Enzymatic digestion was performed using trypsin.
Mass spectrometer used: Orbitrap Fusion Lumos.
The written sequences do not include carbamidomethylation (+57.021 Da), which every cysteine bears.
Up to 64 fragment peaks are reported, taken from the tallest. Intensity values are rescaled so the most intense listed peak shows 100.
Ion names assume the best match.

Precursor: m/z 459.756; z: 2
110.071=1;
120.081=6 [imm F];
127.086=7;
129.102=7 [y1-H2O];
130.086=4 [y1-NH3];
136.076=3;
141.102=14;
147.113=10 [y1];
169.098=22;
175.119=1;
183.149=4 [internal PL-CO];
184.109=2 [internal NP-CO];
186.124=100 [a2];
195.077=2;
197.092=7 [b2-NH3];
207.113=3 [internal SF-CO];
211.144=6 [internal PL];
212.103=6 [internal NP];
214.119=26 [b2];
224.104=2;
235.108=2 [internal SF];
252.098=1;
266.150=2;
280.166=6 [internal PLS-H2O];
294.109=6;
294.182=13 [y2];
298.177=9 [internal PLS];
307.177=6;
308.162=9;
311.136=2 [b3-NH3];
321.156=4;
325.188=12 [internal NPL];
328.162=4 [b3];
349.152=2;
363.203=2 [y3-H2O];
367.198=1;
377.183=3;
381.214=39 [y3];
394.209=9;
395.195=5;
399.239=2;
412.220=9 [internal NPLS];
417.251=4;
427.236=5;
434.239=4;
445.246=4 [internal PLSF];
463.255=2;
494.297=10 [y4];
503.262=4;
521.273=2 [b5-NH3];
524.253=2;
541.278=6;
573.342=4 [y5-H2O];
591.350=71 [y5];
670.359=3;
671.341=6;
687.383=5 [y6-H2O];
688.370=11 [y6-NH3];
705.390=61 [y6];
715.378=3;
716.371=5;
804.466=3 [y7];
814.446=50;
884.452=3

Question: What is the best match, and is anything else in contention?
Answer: NVNPLSFK (99%)

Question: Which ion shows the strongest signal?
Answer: The ion a2 accounts for m/z 186.124: the first 2 residues (NV), charge 1+, minus CO.

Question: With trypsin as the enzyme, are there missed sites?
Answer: None were missed.

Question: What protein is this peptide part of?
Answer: DUF4776 domain-containing protein (g.10881, A0A1B6GNJ3, Cuerna arida), residues 91 to 98 (other genes whose proteins hold it: 1).

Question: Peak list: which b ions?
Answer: b2 and b3.